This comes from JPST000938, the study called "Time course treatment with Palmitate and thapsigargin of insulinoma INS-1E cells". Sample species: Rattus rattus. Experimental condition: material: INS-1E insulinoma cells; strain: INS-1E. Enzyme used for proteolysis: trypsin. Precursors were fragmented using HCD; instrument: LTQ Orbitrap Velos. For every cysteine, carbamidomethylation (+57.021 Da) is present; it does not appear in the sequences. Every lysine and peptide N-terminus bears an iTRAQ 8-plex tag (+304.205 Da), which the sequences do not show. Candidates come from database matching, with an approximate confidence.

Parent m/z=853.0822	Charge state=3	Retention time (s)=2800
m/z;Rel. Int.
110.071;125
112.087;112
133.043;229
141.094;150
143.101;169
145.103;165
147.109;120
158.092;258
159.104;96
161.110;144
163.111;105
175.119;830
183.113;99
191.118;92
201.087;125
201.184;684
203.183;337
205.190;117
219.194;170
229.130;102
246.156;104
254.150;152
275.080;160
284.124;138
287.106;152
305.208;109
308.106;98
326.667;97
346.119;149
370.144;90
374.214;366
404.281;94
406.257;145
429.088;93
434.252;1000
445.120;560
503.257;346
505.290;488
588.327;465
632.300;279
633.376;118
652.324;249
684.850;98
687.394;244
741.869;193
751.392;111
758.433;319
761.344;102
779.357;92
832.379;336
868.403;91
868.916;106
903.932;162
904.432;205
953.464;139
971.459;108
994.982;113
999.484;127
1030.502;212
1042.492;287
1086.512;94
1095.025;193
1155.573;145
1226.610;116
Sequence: EAM(ox)VAFCNAAIARAEEEQAR - almost certain, 99%
Theoretical neutral mass: 2556.2368 Da
Precursor mass error: -4.7 ppm
Observed mass: 2556.225 Da
Stretches of unproven order: F6-R13
Ions assigned: 112.09 Imm-R-NH3, 133.04 Imm-C(cam), 158.09 y1-NH3, 175.12 y1, 201.09 int(AE), 229.13 y2-NH3, 246.16 y2, 275.08 int(CN), 305.21 cleaved tag, 308.11 int(FC), 346.12 int(CNA), 374.21 y3, 406.26 a1, 434.25 b1, 503.26 y4, 505.29 b2, 588.33 b3-CH4SO, 632.30 y5, 652.32 b3, 687.39 b4-CH4SO, 751.39 b4, 758.43 b5-CH4SO, 761.34 y6, 832.38 y7, 868.40 y15++, 868.92 y15++ isotope, 903.93 y16++, 904.43 y16++ isotope, 953.46 y17++, 971.46 y8-NH3, 1042.49 y9-NH3, 1155.57 y10-NH3, 1226.61 y11-NH3